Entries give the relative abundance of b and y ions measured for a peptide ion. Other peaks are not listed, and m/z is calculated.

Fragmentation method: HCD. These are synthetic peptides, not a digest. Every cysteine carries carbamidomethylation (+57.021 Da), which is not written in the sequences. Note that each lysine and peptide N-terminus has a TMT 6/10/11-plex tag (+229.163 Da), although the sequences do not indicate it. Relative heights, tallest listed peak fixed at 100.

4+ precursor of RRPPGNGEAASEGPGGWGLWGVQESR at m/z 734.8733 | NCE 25
861.421, 100 y7
860.440, 85 b16++
675.342, 84 y6
981.990, 79 b18++
654.996, 77 b18+++
1038.532, 76 b19++
726.381, 54 b12++
1031.527, 46 y9
754.892, 45 b13++
692.691, 42 b19+++
573.962, 27 b16+++
635.989, 27 b17+++
953.479, 26 b17++
773.724, 23 b21+++
431.214, 21 y7++
754.717, 20 b20+++
974.505, 19 y8
519.252, 17 y4
618.344, 17 b10++
831.929, 15 b15++
554.955, 12 b15+++
609.307, 12 y10++
714.855, 12 y13++
849.433, 12 b23+++
892.447, 10 b24+++
262.151, 9 y2
487.756, 9 y8++
743.365, 9 y14++
1217.606, 9 y10
175.119, 8 y1
1160.083, 8 b21++
391.194, 7 y3
661.860, 7 b11++
516.267, 4 y9++

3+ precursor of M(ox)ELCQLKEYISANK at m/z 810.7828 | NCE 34
648.388, 100 y4
761.472, 75 y5
376.276, 50 y1
835.438, 50 b9++
490.319, 25 y2
561.356, 25 y3
705.922, 25 y8++
753.907, 25 b8++
762.464, 25 y9++
891.980, 25 b10++
924.535, 25 y6

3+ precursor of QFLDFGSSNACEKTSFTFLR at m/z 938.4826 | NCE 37
733.408, 100 b4
358.229, 90 b1
175.119, 60 y1
505.297, 52 b2
120.081, 32 imm F
1041.020, 30 y16++
618.381, 27 b3
614.866, 20 y8++
937.498, 20 b6
770.420, 15 y6
880.477, 15 b5
794.921, 12 y11++
871.467, 12 y7
536.319, 10 y4
759.403, 10 y10++
895.459, 10 y13++
967.486, 10 y15++
1024.530, 10 b7
1155.075, 10 y18++
1320.164, 10 b19++
288.203, 8 y2
435.271, 8 y3
679.388, 8 y9++
851.943, 8 y12++
1098.533, 8 y17++
1111.562, 8 b8
683.388, 5 y5
971.990, 5 b13++
1225.605, 5 b9
1517.798, 5 y10

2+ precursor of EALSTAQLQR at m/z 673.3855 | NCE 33
175.119, 100 y1
359.213, 82 b1
430.250, 53 b2
543.334, 35 b3
803.437, 29 y7
930.509, 29 b7
987.558, 24 y9
630.366, 18 b4
731.414, 18 b5
802.451, 18 b6
303.178, 12 y2
916.521, 12 y8
1043.593, 12 b8
416.262, 6 y3
615.357, 6 y5
716.405, 6 y6
1171.652, 6 b9

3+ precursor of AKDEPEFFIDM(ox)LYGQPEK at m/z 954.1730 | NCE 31
602.371, 100 y3
825.943, 63 b10++
787.451, 49 y5
899.460, 47 b11++
711.887, 41 b8++
950.514, 38 y6
956.002, 27 b12++
768.429, 23 b9++
638.353, 21 b7++
376.276, 17 y1
387.250, 17 b3++
564.819, 12 b6++
773.492, 11 b3
1037.534, 11 b13++
1130.074, 10 b15++
451.771, 9 b4++
1063.599, 9 y7
730.430, 8 y4
902.535, 7 b4
1066.045, 6 b14++
1275.698, 6 b7
1325.661, 6 y9
1422.767, 6 b8
301.689, 5 y3++
505.318, 5 y2
1128.630, 5 b6
1535.851, 5 b9
1210.634, 4 y8
1650.878, 3 b10
1438.745, 2 y10
500.297, 1 b5++